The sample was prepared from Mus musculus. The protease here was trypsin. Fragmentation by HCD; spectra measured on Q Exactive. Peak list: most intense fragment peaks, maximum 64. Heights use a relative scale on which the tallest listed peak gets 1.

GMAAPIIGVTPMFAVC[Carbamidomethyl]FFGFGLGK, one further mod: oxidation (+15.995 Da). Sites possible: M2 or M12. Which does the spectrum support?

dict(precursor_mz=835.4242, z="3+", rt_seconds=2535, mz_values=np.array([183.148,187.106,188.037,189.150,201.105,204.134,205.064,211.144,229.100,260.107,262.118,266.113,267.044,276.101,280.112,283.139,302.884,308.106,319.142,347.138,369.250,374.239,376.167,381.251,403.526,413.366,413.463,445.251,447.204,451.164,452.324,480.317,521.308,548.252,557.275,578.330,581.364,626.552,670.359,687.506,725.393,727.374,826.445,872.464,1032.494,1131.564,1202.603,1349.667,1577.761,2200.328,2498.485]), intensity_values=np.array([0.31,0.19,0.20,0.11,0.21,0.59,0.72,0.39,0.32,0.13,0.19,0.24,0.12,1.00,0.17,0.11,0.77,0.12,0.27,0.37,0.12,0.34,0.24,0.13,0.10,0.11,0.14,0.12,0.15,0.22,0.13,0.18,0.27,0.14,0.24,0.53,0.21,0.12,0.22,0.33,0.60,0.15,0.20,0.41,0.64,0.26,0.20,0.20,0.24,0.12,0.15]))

b2 at 205.064, b3 at 276.101 and b4 at 347.138: consistent with M2, not with M12. Assigned site M2: GM[Oxidation]AAPIIGVTPMFAVC[Carbamidomethyl]FFGFGLGK.

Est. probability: 0.99
Peak identities: b3 at 276.101 | b2 at 205.064 | y9 at 1032.494 | y7 at 725.393 | y2 at 204.134 | y6 at 578.330 | y8 at 872.464 | int. PI at 211.144 | b4 at 347.138 | y4 at 374.239 | int. PM at 229.100 | int. PI-CO at 183.148 | a4 at 319.142 | y5 at 521.308 | y10 at 1131.564 | b6 at 557.275 | int. PMF at 376.167 | y14 at 1577.761 | b7 at 670.359 | int. PIIGVT at 581.364 | int. PM-CO at 201.105 | y12 at 1349.667 | b9 at 826.445 | y11 at 1202.603 | int. GFG at 262.118 | y2-NH3 at 187.106 | int. PIIGV at 480.317 | int. C[Carbamidomethyl]F-CO at 280.112 | b8 at 727.374 | int. PMFA at 447.204 | int. VC[Carbamidomethyl] at 260.107 | int. PIIG at 381.251 | int. C[Carbamidomethyl]F at 308.106 | b4-CH4SO at 283.139